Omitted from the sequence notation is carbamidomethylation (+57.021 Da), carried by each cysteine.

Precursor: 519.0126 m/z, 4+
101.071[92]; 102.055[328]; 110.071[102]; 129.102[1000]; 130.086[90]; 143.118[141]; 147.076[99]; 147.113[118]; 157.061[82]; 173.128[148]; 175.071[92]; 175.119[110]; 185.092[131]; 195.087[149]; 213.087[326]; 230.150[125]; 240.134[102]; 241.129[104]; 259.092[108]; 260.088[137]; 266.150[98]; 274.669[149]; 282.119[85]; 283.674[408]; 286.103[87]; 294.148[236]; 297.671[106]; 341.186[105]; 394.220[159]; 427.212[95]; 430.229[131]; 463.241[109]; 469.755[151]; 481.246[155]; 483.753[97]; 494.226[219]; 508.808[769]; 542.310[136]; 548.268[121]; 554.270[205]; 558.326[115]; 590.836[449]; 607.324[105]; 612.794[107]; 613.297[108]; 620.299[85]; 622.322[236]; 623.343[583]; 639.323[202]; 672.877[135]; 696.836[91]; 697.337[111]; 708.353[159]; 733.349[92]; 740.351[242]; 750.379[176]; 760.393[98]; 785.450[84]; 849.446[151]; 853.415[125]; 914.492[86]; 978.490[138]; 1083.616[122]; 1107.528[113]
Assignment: AKGHSLSDGLEEVQKAEM[Oxidation]K 99%
Mods: oxidation on M18; Elemental formula: C86H145N25O32S; Calculated monoisotopic mass: 2072.0208 Da; Mass error: +0.2 ppm; Intensity explained: 58%; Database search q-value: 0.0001; Protein match: Metaxin-2 (MTX2, O75431); Position in protein: 94-112; Taxon: Homo sapiens; Order not shown by the fragments: A1-H4, A16-E17
Fragment assignments:
- 101.071: immonium Q
- 102.055: immonium E
- 110.071: immonium H
- 129.102: y(1)-H2O
- 130.086: y(1)-NH3
- 147.113: y(1)
- 230.150: y(2)-CH4SO
- 240.134: b(3)-NH3
- 241.129: b(5)²⁺
- 260.088: SDG internal
- 282.119: GHS internal
- 294.148: y(2)
- 297.671: b(6)²⁺
- 341.186: b(7)²⁺
- 394.220: b(4)
- 427.212: b(9)²⁺
- 430.229: y(4)-CH4SO
- 463.241: b(5)-H2O
- 481.246: b(5)
- 483.753: b(10)²⁺
- 494.226: y(4)
- 548.268: b(11)²⁺
- 554.270: y(9)²⁺
- 558.326: y(5)-CH4SO
- 607.324: y(11)-CH4SO²⁺
- 612.794: b(12)²⁺
- 613.297: b(12)²⁺ 13C
- 622.322: y(5)
- 639.323: y(11)²⁺
- 696.836: y(12)²⁺
- 697.337: y(12)²⁺ 13C
- 708.353: y(13)-CH4SO²⁺
- 733.349: y(6)-NH3
- 740.351: y(13)²⁺
- 750.379: y(6)
- 785.450: y(7)-CH4SO
- 849.446: y(7)
- 853.415: b(9)
- 914.492: y(8)-CH4SO
- 978.490: y(8)
- 1107.528: y(9)

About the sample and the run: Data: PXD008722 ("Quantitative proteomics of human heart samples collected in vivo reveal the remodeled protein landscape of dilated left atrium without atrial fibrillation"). The material is from Homo sapiens. Sample details: material: right atrium biopsy; clinical group: mitral valve regurgitation; fraction: 4. Proteolytic enzyme: trypsin. These are HCD spectra acquired on Q Exactive.